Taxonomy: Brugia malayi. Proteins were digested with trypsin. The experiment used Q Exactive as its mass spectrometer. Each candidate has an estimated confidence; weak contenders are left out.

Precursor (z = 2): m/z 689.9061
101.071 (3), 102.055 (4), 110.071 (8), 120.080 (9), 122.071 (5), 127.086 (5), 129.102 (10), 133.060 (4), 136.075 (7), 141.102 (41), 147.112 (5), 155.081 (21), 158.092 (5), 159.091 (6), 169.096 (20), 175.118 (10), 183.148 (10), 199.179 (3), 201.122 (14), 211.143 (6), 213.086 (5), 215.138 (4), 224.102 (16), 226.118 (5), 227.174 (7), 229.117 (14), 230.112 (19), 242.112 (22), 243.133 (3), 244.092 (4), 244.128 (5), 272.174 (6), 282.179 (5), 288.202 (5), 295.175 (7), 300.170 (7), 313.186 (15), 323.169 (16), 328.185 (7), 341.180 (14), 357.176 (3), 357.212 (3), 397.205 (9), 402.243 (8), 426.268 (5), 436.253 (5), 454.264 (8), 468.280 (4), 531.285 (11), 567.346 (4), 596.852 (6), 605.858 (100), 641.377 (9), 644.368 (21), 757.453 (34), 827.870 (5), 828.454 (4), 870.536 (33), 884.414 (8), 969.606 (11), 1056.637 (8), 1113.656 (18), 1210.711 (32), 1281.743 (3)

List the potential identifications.
PAPGSVILLENLR
ID confidence: confident

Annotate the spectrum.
{"175.118": "y1", "288.202": "y2", "402.243": "y3", "531.285": "y4", "644.368": "y5", "757.453": "y6", "870.536": "y7", "969.606": "y8", "1056.637": "y9", "1113.656": "y10", "1210.711": "y11", "605.858": "y11^2+", "1281.743": "y12", "641.377": "y12^2+", "169.096": "b2", "323.169": "b4", "158.092": "y1-NH3", "596.852": "y11-H2O^2+", "141.102": "a2", "295.175": "a4", "127.086": "int(PG-CO)", "155.081": "int(PG)", "199.179": "int(IL-CO)", "215.138": "int(LE-CO)", "224.102": "int(PGS-H2O)", "226.118": "int(APG)", "227.174": "int(IL)", "242.112": "int(PGS)", "243.133": "int(LE)", "244.092": "int(EN)", "244.128": "int(GSV)", "341.180": "int(PGSV)", "357.176": "int(LEN)", "357.212": "int(GSVI)", "454.264": "int(PGSVI)", "567.346": "int(PGSVIL)", "102.055": "Imm-E"}

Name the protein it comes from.
Phosphoglycerate kinase (bma-pgk-1, A0A0H5S3P5), residues 109 to 121.

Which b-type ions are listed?
b2 and b4.